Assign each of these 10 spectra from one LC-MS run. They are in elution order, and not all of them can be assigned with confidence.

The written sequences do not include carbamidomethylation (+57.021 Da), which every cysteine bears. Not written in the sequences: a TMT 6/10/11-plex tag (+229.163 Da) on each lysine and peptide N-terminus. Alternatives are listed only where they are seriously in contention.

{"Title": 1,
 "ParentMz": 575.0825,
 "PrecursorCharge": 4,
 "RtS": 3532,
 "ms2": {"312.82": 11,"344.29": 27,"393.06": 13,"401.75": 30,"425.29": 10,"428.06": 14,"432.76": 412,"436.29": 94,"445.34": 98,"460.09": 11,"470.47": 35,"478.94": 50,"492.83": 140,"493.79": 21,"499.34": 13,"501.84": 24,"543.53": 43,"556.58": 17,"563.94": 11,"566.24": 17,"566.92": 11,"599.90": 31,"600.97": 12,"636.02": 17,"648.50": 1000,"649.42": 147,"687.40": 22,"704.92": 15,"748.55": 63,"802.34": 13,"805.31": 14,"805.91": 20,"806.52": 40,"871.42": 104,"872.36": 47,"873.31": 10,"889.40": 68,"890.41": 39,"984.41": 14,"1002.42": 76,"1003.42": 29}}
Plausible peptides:
  ETNLDSLPLVD[+14.0157]THSKR [60%]
  ETNLDSLPLVDTHSKR[+14.0157] [30%]
The fragments leave the site open.
Marked peaks for the leading candidate: 432.76: y9^3+; 436.29: b6-18^2+; 445.34: b6^2+; 470.47: y10^3+; 543.53: y7^2+; 599.90: y8^2+; 648.50: y9^2+; 687.40: b4; 748.55: y11^2+; 871.42: b6-18; 889.40: b6; 890.41: b6 isotope; 1002.42: b7; 1003.42: b7 isotope

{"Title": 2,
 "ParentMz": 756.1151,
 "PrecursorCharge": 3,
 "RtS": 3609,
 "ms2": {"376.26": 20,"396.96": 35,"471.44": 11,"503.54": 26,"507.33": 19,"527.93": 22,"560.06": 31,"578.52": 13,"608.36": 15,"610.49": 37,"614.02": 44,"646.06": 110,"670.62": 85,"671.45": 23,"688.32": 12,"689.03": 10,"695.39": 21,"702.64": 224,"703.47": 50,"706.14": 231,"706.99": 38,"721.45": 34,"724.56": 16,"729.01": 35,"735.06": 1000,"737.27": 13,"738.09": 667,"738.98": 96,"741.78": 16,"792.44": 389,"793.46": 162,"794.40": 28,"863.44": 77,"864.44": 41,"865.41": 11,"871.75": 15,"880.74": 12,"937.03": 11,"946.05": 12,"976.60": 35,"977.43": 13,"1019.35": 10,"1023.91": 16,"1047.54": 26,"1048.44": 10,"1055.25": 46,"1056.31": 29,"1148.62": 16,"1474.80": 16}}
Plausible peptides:
  M[+15.9949]QKE[+14.0157]ITALAPSTMK [75%]
Marked peaks: 376.26: y1; 396.96: y5^2+; 503.54: b4^2+; 560.06: b5^2+; 610.49: b6^2+; 646.06: b7^2+; 695.39: y4; 702.64: b8^2+; 729.01: b9-18^2+; 738.09: b9^2+; 792.44: y5; 793.46: y5 isotope; 863.44: y6; 864.44: y6 isotope; 976.60: y7; 977.43: y7 isotope; 1047.54: y8; 1048.44: y8 isotope; 1148.62: y9

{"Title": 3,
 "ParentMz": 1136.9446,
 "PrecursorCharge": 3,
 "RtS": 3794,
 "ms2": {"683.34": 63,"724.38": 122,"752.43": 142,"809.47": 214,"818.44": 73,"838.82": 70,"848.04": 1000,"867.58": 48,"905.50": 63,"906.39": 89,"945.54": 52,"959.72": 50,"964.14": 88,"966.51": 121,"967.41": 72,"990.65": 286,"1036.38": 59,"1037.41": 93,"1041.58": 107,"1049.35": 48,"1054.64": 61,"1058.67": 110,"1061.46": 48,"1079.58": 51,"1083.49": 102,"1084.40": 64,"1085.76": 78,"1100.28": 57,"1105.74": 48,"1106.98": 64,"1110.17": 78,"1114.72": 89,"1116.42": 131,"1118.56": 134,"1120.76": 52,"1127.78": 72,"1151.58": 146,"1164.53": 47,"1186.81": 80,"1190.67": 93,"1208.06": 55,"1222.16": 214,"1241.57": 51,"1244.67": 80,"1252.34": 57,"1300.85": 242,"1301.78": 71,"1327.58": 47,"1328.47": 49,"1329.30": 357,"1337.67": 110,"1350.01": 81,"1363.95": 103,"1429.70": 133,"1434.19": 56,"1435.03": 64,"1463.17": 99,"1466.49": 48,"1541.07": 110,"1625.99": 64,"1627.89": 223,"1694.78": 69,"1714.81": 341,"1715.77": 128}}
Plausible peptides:
  GPTGPIGPP[+15.9949]GPAGQP[+15.9949]GDKGEGGAP[+15.9949]GLP[+15.9949]GIAGPR [65%]
Marked peaks: 683.34: y7; 752.43: b6; 809.47: b7; 848.04: y16^2+; 905.50: y17^2+; 906.39: b8; 966.51: y10; 967.41: y10 isotope; 990.65: y19^2+; 1037.41: y11; 1041.58: y32^3+; 1054.64: y20^2+; 1083.49: y21^2+; 1118.56: y22^2+; 1151.58: y13; 1186.81: b22^2+ or y24-18^2+; 1222.16: b23^2+; 1244.67: b12; 1252.34: y25^2+; 1300.85: y26^2+; 1329.30: y27^2+; 1337.67: y15; 1363.95: b26^2+; 1429.70: b14; 1434.19: y29^2+; 1463.17: y30^2+; 1541.07: b30^2+; 1694.78: y16; 1714.81: b17; 1715.77: b17 isotope

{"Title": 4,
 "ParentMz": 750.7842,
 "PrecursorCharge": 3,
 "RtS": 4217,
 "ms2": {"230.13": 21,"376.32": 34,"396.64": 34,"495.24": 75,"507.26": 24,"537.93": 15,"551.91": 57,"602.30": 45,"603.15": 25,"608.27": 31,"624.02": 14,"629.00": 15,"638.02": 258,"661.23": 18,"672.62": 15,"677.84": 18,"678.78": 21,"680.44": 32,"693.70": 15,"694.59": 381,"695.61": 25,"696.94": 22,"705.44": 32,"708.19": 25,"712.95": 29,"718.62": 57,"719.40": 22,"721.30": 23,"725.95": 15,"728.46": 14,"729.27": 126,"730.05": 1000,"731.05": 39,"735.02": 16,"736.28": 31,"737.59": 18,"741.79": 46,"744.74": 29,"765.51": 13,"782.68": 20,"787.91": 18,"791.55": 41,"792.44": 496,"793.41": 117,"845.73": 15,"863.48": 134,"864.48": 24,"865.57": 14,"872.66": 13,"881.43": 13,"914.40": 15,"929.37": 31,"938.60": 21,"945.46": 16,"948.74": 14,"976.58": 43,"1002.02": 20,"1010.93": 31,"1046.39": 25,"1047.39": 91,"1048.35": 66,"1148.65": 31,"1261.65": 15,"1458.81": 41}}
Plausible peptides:
  MQKE[+14.0157]ITALAPSTMK [85%]
Intensity explained: 73%
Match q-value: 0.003
Residues the ladder does not order: M1-E4, P10-S11
Marked peaks: 376.32: y1; 396.64: y5^2+; 495.24: b4^2+; 507.26: y2; 551.91: b5^2+; 602.30: b6^2+; 608.27: y3; 638.02: b7^2+; 694.59: b8^2+; 730.05: b9^2+; 792.44: y5; 793.41: y5 isotope; 863.48: y6; 864.48: y6 isotope; 976.58: y7; 1047.39: y8; 1048.35: y8 isotope; 1148.65: y9; 1458.81: b9

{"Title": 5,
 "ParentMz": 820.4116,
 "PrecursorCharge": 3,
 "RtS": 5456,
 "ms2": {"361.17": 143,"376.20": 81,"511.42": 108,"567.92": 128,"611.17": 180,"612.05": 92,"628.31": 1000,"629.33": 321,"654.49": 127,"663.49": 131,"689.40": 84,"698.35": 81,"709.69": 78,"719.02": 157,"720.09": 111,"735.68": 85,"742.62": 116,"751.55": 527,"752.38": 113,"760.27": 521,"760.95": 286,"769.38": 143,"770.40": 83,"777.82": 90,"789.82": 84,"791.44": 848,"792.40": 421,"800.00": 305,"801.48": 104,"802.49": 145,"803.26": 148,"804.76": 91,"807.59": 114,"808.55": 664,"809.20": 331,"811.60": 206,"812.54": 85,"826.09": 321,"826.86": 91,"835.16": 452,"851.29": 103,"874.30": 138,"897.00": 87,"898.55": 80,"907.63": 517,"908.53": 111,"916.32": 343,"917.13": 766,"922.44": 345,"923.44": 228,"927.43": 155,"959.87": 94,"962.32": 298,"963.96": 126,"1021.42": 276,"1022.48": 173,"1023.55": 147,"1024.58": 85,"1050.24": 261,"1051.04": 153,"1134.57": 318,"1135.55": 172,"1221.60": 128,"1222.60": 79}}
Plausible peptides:
  DLYAN[+0.9840]N[+0.9840]VLSGGTTMYPGIADR [85%]
Intensity explained: 50%
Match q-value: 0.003
Residues the ladder does not order: D1-V7, G10-T12, T13-M14, P16-I18, A19-R21
Marked peaks: 361.17: y3; 628.31: y6; 629.33: y6 isotope; 663.49: y13^2+; 709.69: b12-18^2+; 719.02: b12^2+; 760.27: b13-18^2+ or y15-18^2+; 769.38: y15^2+ or b13^2+; 791.44: y7; 792.40: y7 isotope; 826.09: b14-18^2+; 835.16: b14^2+; 907.63: b15-18^2+; 916.32: b15^2+; 922.44: y8 or b6; 1021.42: b7; 1022.48: b7 isotope; 1050.24: b18^2+; 1134.57: b8; 1135.55: b8 isotope; 1221.60: b9; 1222.60: b9 isotope

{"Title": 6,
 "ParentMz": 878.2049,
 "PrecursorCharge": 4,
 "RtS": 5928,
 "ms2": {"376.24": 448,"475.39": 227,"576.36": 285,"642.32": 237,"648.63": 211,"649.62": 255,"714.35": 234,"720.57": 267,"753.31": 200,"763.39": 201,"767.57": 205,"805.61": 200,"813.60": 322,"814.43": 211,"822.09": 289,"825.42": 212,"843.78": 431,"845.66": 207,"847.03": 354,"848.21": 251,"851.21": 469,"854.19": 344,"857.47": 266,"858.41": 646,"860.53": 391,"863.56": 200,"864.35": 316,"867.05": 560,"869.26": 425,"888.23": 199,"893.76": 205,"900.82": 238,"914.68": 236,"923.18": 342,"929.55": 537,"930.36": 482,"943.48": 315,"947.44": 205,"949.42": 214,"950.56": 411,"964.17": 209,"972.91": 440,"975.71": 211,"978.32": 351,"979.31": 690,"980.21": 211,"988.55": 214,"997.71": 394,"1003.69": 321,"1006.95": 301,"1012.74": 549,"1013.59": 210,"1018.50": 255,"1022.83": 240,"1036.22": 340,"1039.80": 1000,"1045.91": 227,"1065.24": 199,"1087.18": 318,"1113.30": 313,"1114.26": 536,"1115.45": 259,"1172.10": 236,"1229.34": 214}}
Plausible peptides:
  CAPGVVGPAEADIDFDIIRN[+0.9840]DNDTFTVK as its M+1 isotope [20%]
  CAPGVVGPAEADIDFDIIRNDN[+0.9840]DTFTVK as its M+1 isotope [15%]
Marked peaks for the leading candidate: 376.24: y1; 475.39: y2; 576.36: y3; 642.32: y9^2+; 714.35: b5; 720.57: y10^2+; 813.60: b6; 814.43: b6 isotope; 949.42: b8-18; 979.31: b17^2+

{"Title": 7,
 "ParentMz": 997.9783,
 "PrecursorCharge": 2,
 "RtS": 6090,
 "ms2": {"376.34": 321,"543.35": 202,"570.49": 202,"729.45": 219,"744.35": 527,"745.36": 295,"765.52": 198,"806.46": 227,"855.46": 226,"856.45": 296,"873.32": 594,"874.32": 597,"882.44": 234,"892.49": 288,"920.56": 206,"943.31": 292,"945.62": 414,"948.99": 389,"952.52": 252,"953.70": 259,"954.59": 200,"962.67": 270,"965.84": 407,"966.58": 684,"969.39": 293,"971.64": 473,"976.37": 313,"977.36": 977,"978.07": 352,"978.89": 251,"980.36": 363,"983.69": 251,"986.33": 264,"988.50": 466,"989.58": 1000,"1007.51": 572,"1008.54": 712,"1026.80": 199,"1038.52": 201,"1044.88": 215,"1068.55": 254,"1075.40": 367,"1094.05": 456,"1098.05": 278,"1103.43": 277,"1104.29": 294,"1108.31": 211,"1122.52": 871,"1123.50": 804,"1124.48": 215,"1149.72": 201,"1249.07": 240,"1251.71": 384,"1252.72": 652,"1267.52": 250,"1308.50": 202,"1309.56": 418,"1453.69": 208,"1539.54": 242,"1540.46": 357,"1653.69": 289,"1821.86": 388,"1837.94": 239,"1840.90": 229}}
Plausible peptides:
  LISWYDN[+0.9840]EFGYSN[+0.9840]R [99%]
Intensity explained: 21%
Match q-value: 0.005
Residues the ladder does not order: L1-I2, F9-R14
Marked peaks: 543.35: b3; 729.45: b4; 744.35: y6; 745.36: y6 isotope; 873.32: y7; 892.49: b5; 988.50: y8; 1007.51: b6; 1103.43: y9; 1122.52: b7; 1251.71: b8; 1539.54: y12

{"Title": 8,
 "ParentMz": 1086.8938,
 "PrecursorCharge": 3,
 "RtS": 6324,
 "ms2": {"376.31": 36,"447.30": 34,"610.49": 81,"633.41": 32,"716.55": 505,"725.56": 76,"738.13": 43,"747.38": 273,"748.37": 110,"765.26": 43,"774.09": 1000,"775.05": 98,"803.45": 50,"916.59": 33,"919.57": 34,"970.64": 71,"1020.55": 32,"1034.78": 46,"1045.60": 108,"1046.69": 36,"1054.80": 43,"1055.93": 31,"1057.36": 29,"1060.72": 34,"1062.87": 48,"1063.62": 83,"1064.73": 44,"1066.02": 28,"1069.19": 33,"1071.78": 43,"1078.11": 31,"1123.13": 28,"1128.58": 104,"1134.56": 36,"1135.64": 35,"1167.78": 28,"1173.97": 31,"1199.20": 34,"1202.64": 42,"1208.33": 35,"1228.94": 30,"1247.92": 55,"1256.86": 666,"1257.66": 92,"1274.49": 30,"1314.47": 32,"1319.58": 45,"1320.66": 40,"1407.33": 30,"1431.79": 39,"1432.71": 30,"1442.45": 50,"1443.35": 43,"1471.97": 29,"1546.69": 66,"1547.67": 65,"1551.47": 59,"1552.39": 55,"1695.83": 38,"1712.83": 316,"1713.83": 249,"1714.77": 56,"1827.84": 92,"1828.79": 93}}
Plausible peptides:
  SGPFGQIFRPDN[+0.9840]FVFGQSGAGN[+0.9840]NWAK [95%]
Intensity explained: 76%
Residues the ladder does not order: G2-Q6, P10-D11, F13-F15, G16-Q17, S18-A20
Marked peaks: 376.31: y1; 447.30: y2; 610.49: b9^2+; 633.41: y3; 716.55: b11^2+; 747.38: y4; 748.37: y4 isotope; 774.09: b12^2+; 803.45: b6; 916.59: b7; 919.57: y6; 970.64: b15^2+; 1020.55: y17^2+; 1045.60: b8-18; 1046.69: b8-18 isotope; 1063.62: b8; 1064.73: b8 isotope; 1134.56: y9; 1199.20: b21^2+; 1202.64: b9-17; 1256.86: b22^2+; 1319.58: y11; 1320.66: y11 isotope; 1431.79: b11; 1432.71: b11 isotope; 1471.97: y25^2+; 1546.69: b12; 1547.67: b12 isotope; 1695.83: y14-17; 1712.83: y14; 1713.83: y14 isotope; 1827.84: y15; 1828.79: y15 isotope

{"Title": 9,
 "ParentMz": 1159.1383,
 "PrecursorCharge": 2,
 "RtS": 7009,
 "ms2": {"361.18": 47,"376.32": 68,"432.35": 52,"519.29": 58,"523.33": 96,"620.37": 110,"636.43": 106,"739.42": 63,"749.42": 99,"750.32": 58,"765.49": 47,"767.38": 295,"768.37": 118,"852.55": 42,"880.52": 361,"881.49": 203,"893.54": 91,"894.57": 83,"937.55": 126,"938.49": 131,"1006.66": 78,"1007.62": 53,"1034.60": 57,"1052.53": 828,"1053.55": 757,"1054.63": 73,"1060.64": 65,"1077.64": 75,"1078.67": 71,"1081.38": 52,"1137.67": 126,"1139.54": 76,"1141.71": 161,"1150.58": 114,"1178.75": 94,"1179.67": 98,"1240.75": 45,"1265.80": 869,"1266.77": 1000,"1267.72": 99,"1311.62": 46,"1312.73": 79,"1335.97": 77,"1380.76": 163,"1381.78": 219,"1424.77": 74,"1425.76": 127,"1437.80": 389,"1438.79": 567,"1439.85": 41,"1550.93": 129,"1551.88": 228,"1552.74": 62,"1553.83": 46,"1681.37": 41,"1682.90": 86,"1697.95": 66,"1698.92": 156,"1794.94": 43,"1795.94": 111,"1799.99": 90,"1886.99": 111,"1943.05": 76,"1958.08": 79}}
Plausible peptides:
  MASTFIGN[+0.9840]STAIQELFK [99%]
Intensity explained: 51%
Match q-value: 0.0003
Residues the ladder does not order: none
Marked peaks: 361.18: b1; 376.32: y1; 432.35: b2; 519.29: b3; 523.33: y2; 620.37: b4; 636.43: y3; 739.42: a5; 749.42: b5-18; 750.32: b5-18 isotope; 765.49: y4; 767.38: b5; 768.37: b5 isotope; 852.55: a6; 880.52: b6; 881.49: b6 isotope; 893.54: y5; 937.55: b7; 1006.66: y6; 1007.62: y6 isotope; 1034.60: b8-18; 1052.53: b8; 1060.64: y7-17; 1077.64: y7; 1139.54: b9; 1178.75: y8; 1240.75: b10; 1265.80: y9; 1311.62: b11; 1380.76: y10; 1424.77: b12; 1437.80: y11; 1550.93: y12; 1697.95: y13; 1794.94: b15

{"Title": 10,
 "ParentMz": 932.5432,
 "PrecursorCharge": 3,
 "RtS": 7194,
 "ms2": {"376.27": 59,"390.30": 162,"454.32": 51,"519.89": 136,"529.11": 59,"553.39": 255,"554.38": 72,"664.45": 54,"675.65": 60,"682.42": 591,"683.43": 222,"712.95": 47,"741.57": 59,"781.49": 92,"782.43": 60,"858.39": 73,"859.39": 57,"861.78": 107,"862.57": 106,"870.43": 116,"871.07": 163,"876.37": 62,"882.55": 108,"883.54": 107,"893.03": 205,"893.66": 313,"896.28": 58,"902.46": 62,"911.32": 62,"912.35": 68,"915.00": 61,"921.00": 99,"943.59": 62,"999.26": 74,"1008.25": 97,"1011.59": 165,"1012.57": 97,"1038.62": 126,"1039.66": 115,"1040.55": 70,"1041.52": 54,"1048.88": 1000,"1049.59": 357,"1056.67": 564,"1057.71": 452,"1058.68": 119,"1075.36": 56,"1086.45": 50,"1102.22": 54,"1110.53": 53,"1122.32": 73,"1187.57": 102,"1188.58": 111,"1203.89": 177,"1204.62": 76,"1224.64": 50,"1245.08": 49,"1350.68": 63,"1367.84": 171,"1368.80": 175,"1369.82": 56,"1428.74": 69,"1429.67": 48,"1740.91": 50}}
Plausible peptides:
  LGEIVTTIPTIGFNVETVE[+14.0157]YK [40%]
Marked peaks: 376.27: y1; 664.45: y3-18; 675.65: b11-18^2+; 682.42: y3; 683.43: y3 isotope; 712.95: b12^2+; 741.57: b5; 781.49: y4; 782.43: y4 isotope; 870.43: y13^2+; 882.55: y5; 893.03: b15^2+; 943.59: b7; 999.26: b17-18^2+; 1008.25: b17^2+; 1011.59: y6; 1012.57: y6 isotope; 1038.62: b8-18; 1048.88: b18-18^2+; 1056.67: b8; 1110.53: y7; 1224.64: y8; 1367.84: b11; 1368.80: b11 isotope; 1428.74: y10; 1429.67: y10 isotope

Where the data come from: Derived from Homo sapiens. Sample conditions: material: formalin-fixed paraffin-embedded tumour tissue; clinical group: soft tissue sarcoma; mixed: 10 sarcoma patient samples plus pooled reference; fraction: high-pH fraction 04. Protease used: trypsin. Which instrument and fragmentation? Orbitrap Fusion Lumos and CID. MS2 resolution: low (0.5 m/z tolerance).